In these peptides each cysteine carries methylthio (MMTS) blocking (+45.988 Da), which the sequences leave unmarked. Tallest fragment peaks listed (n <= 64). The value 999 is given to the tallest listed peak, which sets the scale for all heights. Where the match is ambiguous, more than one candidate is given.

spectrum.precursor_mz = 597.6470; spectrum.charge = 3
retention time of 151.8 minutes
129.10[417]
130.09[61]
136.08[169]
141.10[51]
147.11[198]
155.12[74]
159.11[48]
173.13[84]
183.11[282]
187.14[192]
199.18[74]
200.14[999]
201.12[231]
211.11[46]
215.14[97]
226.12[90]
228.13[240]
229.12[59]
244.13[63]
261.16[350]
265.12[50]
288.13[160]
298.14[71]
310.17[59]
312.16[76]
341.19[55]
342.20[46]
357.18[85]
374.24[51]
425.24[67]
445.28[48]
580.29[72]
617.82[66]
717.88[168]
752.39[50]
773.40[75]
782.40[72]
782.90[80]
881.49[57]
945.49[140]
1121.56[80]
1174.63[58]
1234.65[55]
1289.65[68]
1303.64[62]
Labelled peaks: [(147.11, "y1"), (261.16, "y2"), (374.24, "y3"), (445.28, "y4"), (1121.56, "y9"), (1234.65, "y10"), (617.82, "y10^2"), (717.88, "y12^2"), (782.40, "y13^2"), (228.13, "b2"), (357.18, "b3"), (129.10, "y1-18"), (130.09, "y1-17"), (244.13, "y2-17"), (773.40, "y13-18^2"), (211.11, "b2-17"), (200.14, "a2"), (173.13, "SL-28 internal"), (183.11, "SL-18 internal"), (201.12, "SL internal"), (782.90, "y13^2 13C")]
ID: NLESLIEDRFEALNK [0.99]
Modified residues: none
Theoretical neutral mass: 1789.9210 Da
Precursor mass error: -1.0 ppm
Share of listed intensity explained: 66%
Bond coverage: 8 of 14
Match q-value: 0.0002
Observed mass: 1789.919 Da
Order not fixed by the main ion series: N1-L2, S4-L5, E7-E11

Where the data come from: The specimen is from Saccharomyces cerevisiae. Experimental condition: material: whole cell lysate, affinity pulldown eluate; medium: YPD; time: mid-exponential phase. Peptides were produced with trypsin as the protease. MS used: Q Exactive.